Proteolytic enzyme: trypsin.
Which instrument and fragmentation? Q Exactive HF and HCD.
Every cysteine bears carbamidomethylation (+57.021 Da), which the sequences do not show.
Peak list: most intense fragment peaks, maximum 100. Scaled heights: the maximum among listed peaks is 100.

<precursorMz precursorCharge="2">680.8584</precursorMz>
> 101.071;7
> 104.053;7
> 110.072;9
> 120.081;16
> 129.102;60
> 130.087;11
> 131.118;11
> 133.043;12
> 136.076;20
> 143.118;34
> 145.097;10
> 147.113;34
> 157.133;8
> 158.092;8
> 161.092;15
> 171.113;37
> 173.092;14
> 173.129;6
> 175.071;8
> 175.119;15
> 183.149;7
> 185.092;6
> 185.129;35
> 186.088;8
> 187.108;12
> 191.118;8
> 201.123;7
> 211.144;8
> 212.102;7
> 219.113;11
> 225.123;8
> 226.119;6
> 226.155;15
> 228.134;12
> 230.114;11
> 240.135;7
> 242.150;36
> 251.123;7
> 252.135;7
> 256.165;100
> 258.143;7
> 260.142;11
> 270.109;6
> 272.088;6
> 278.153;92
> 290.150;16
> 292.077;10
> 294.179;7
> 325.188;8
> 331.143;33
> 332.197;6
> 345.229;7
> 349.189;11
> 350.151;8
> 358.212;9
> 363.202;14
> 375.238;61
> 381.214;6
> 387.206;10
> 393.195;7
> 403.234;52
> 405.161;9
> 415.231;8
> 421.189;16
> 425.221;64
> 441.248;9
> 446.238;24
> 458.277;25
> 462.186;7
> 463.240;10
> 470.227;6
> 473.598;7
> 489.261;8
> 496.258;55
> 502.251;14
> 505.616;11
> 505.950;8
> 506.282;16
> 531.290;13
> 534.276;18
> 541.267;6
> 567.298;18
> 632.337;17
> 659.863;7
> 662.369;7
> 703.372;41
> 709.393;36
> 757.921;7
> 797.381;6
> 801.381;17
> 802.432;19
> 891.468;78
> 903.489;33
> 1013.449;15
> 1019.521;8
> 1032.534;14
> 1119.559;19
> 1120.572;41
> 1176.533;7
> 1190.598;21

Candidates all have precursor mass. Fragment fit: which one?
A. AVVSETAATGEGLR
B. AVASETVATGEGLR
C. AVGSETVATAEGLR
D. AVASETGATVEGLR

B, which is AVASETVATGEGLR. b and y ions matched in the spectrum: 7 for A, 11 for B, 6 for C and 9 for D.

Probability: 99%
Annotated peaks:
175.119  y1
345.229  y3
531.290  y5
632.337  y6
703.372  y7
903.489  y9
1032.534  y10
1119.559  y11
1190.598  y12
171.113  b2
242.150  b3
158.092  y1-NH3
541.267  b6-H2O
143.118  a2